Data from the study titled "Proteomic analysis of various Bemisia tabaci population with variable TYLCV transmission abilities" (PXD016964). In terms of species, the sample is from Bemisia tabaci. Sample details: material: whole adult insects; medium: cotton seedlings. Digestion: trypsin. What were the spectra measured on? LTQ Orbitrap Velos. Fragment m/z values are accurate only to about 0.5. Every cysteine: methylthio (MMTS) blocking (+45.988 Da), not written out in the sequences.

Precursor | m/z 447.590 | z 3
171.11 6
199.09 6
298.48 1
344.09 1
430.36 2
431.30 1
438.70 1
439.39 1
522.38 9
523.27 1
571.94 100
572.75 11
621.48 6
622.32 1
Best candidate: VVVLEDLAAHFK
Estimated probability: 90%
Chemical formula: C63H101N15O17 | Intensity explained: 86% | Backbone bonds with an ion: 2 of 11 | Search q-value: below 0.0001 | Taxon: Bemisia tabaci | Measured neutral mass: 1339.748 Da
Labelled peaks: 171.11 a(2)+; 199.09 b(2)+; 522.38 y(9)++ or b(5)-H2O+; 571.94 y(10)++; 621.48 y(11)++